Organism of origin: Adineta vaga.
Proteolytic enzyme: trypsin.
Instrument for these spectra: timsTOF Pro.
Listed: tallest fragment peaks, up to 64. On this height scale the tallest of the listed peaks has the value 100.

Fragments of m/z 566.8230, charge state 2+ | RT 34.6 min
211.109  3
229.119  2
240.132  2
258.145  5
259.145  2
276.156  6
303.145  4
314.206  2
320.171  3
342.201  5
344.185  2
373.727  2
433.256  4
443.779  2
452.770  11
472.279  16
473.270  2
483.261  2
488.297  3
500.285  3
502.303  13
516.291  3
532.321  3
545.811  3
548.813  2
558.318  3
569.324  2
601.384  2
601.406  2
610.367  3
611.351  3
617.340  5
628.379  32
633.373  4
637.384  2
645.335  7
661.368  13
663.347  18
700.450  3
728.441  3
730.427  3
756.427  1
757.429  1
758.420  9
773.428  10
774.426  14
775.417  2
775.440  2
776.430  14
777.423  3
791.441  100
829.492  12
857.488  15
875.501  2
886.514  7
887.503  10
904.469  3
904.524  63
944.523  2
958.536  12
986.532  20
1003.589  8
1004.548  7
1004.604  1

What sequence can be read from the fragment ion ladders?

With a charge of 2+, the precursor at m/z 566.8230 amounts to 1131.631 Da as a neutral molecule.

The y series goes from the C-terminus, and its starting value is water plus a proton (19.018):
y2 276.156: +257.138 = tentatively E + K, or R + T, order unknown
y4 472.279: +196.123 = tentatively P + V, order unknown
y5 628.379: +156.100 = R
y6 791.441: +163.062 = Y
y7 904.524: +113.083 = L/I
y8 1003.589: +99.065 = V
MH+ exceeds the last y ion by 129.05, corresponding to perhaps E

b-ion series, N-terminus onward, starting at 1.007 (a proton):
b2 229.119: +228.112 = tentatively D + L/I, or E + V, or M + P, order unknown
b3 342.201: +113.082 = L/I
b5 661.368: +319.167 = tentatively R + Y, order unknown
b6 758.420: +97.052 = P
b7 857.488: +99.068 = V
b8 986.532: +129.044 = E
The last b ion falls 128.10 short of MH+ minus water, which corresponds to K

The steps fix <129.05>VLYRPVEK, where a mass stands for residues that they leave open. Read L as L or I.

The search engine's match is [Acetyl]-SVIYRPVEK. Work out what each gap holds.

- [Acetyl]-S: calculated 129.043, observed 129.05
Its calculated mass is 1131.629 Da, and the precursor gives 1131.631.

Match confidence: very strong
Labelled peaks: y6 = 791.441; y7 = 904.524; y5 = 628.379; b8 = 986.532; y4 = 472.279; b7 = 857.488; y6-17 = 774.426; y8^2 = 502.303; b5 = 661.368; a8 = 958.536; a7 = 829.492; y7^2 = 452.770; y7-17 = 887.503; y6-18 = 773.428; b6 = 758.420; y8 = 1003.589; y7-18 = 886.514; y2 = 276.156; y2-18 = 258.145; b3 = 342.201; a5 = 633.373; internal IYR = 433.256; internal YR = 320.171; y5-18 = 610.367; internal VIYR = 532.321; y5-17 = 611.351; b2-18 = 211.109; internal YRPV = 516.291; a6 = 730.427; b2 = 229.119; a3 = 314.206